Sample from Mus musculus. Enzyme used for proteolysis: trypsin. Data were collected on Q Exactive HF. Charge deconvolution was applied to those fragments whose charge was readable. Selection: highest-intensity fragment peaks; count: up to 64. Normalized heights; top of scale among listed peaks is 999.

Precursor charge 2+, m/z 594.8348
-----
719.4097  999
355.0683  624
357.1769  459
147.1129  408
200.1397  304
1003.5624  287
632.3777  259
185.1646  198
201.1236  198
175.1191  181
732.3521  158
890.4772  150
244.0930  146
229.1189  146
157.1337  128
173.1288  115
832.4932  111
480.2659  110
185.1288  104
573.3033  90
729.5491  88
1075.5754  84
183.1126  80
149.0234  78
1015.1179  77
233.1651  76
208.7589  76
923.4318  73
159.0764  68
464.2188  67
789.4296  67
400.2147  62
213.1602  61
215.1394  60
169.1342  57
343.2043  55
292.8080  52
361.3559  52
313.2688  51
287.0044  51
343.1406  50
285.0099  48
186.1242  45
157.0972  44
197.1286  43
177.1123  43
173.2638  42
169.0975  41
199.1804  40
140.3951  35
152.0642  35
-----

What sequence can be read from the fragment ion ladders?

The neutral mass calculated from the precursor m/z 594.8348 and charge 2+ is 1187.655 Da.

Series: y; read from: C-terminus; start: water plus a proton (19.018):
y1 147.1129: +128.0951 = K
y? 632.3777: +485.2648 = a gap, not read here
y? 719.4097: +87.0320 = S
y? 832.4932: +113.0835 = L/I
y? 1075.5754: +243.0822 = a gap, perhaps D + Q, or E + N, or G + W
From the last y ion up to MH+: 113.09 = L/I

b ladder from the N-terminus, baseline proton = 1.007:
b2 229.1189: +228.1116 = a gap, perhaps D + L/I, or E + V, or M + P
b3 357.1769: +128.0580 = Q

b 229.1189 plus y 1075.5754 differs from the neutral mass plus two protons by 115.02 = D

Partial sequence: LDQLS[485.2648]K. Any L could be I.

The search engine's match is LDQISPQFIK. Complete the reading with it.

PQFI weighs 485.264, for the gap of 485.2648.
Peptide mass: 1187.655 Da (calculated).

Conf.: secure
Ions assigned: 147.1129 (y(1)), 632.3777 (y(5)), 719.4097 (y(6)), 832.4932 (y(7)), 1075.5754 (y(9)), 229.1189 (b(2)), 357.1769 (b(3)), 201.1236 (a(2))